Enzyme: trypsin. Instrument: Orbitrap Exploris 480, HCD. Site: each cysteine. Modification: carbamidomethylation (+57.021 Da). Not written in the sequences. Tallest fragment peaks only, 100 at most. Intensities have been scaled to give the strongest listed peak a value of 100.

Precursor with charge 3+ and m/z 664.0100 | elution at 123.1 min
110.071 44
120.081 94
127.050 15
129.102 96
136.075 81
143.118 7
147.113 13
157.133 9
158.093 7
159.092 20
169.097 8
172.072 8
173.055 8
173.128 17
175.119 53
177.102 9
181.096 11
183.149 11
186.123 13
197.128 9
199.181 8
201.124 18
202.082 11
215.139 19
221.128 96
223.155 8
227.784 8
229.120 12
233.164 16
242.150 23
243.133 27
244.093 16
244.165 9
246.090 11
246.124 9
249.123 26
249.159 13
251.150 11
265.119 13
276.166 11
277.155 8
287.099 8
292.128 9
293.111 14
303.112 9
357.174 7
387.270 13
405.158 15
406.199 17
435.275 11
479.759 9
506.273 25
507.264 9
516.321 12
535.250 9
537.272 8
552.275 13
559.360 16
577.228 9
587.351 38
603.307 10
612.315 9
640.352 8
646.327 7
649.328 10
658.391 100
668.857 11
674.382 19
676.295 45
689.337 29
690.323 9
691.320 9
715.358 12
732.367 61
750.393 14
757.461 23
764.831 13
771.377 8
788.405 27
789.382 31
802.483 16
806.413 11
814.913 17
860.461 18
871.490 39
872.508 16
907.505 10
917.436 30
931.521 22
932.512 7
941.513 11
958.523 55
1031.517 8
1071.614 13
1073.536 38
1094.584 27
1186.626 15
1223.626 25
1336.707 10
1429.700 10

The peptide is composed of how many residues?
A total of 16 residues.

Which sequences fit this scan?
TFLEYLEYEKDALSIR
Est. probability: 99%

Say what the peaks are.
ion	m/z
imm. F	120.08
imm. Y	136.08
y1-NH3	158.09
y1	175.12
a2	221.13
b2	249.12
int. LEY	406.20
y5	559.36
y10-H2O 2+	603.31
y10 2+	612.32
y11 2+	668.86
y6	674.38
y12 2+	750.39
y7	802.48
y13 2+	814.91
y8	931.52
y9	1094.58
y10	1223.63
y11	1336.71
Probable co-eluting peptide: MNGFIDQIDGIVHFETR (3+, m/z 664.66): b2 246.09, y2 276.17, b3 303.11, y4 552.28, y5 689.34, y6 788.41, y9 1073.54, y10 1186.63, y12 1429.70